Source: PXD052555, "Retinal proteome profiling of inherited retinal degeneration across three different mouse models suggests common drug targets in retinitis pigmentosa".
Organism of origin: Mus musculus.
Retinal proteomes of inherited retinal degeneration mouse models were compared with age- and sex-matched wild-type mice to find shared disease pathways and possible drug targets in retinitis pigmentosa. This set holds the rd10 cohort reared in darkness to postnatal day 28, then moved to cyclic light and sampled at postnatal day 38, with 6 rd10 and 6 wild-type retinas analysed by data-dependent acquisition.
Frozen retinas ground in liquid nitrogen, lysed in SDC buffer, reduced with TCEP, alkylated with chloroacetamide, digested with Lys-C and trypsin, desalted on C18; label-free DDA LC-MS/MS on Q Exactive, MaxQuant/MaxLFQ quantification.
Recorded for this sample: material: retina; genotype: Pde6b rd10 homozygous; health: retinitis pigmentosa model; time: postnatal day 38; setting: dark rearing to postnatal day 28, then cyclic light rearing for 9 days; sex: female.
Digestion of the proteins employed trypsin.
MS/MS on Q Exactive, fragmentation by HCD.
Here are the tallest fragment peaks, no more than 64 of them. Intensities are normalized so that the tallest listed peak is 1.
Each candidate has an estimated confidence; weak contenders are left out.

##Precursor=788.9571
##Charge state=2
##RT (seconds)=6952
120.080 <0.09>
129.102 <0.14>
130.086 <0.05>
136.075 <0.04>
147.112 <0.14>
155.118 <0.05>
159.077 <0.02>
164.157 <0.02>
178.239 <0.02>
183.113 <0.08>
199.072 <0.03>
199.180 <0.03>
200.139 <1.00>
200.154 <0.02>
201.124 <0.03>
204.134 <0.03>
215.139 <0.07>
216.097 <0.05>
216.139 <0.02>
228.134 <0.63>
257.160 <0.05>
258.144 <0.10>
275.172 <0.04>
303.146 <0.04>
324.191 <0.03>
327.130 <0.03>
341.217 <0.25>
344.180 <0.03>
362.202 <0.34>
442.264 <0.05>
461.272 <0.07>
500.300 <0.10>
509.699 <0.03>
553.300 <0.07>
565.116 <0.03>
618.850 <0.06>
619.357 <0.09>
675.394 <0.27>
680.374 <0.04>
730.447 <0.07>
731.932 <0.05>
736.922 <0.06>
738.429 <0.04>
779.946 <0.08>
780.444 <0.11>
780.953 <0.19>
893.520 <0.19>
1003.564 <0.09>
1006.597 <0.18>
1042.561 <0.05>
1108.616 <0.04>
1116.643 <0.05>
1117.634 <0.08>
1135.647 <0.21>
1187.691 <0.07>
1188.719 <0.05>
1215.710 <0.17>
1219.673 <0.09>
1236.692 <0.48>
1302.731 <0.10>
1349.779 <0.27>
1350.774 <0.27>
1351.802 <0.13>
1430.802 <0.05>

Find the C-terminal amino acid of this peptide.
Lysine, written K.

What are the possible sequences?
NILTEIYRIVSQK 99%

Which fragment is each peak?
  200.139 a2
  228.134 b2
  1236.692 y10
  362.202 y3
  1350.774 y11 iso1
  675.394 y11²⁺
  1349.779 y11
  341.217 b3
  1135.647 y9
  780.953 prec-NH3²⁺ iso1
  893.520 y7
  1006.597 y8
  1215.710 b10
  147.112 y1
  129.102 y1-H2O
  780.444 prec-NH3²⁺
  1302.731 b11
  258.144 y2-NH3
  1219.673 y10-NH3
  1003.564 b8
  779.946 prec-H2O²⁺
  1117.634 y9-H2O
  553.300 b5-H2O
  215.139 internal LT
  461.272 y4
  730.447 y6
  618.850 y10²⁺
  442.264 b4
  1430.802 b12
  257.160 y2-H2O
  216.097 internal SQ
  130.086 y1-NH3
  731.932 y12²⁺
  1116.643 b9
  275.172 y2
  136.075 imm(Y)
  324.191 b3-NH3
  344.180 internal LTE

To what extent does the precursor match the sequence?
Taking 788.9565 as the calculated m/z, the error equals +0.8 ppm.

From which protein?
Ras-related protein Rab-11B (Rab11b, P46638), residues 167 to 179.

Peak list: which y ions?
y1, y2, y3, y4, y6, y7, y8, y9, y10, y11 and y12.